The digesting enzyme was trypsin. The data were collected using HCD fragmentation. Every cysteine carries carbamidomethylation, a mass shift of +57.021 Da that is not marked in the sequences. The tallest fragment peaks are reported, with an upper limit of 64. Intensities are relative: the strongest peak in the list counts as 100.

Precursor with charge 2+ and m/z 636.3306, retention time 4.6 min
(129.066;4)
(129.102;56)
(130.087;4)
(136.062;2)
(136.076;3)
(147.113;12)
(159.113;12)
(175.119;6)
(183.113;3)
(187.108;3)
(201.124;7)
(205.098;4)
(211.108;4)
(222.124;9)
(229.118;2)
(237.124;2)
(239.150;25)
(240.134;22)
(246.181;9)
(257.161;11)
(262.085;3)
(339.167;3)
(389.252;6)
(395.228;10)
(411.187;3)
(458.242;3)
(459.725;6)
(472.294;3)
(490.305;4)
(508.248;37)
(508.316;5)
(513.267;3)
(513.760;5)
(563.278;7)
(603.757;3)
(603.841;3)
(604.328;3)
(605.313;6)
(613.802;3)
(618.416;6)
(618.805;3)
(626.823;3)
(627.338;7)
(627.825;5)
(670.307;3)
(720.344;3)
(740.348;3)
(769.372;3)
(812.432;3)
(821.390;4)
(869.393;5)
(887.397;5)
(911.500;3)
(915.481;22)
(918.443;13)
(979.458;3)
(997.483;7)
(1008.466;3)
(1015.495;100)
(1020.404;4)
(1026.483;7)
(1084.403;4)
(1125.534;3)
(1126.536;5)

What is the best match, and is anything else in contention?
KQPPTDSELEK
How sure: 99%

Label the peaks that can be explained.
129.102 -> y1-H2O; 130.087 -> y1-NH3; 147.113 -> y1; 239.150 -> b2-H2O; 240.134 -> b2-NH3; 257.161 -> b2; 411.187 -> int(PPTD); 459.725 -> y8++; 508.248 -> y9++; 563.278 -> b10++; 605.313 -> y5; 720.344 -> y6; 821.390 -> y7; 918.443 -> y8; 997.483 -> y9-H2O; 1015.495 -> y9; 1125.534 -> b10; 1126.536 -> y10-NH3

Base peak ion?
Peak m/z 1015.495 -> y9: the last 9 residues (PPTDSELEK), charge 1+.

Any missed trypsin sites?
1 left uncut: after K1.

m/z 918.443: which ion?
What appears at m/z 918.443 is y8, namely the last 8 residues (PTDSELEK), charge 1+.

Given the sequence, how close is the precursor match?
The m/z should be 636.3275 in theory, so the error is +4.8 ppm.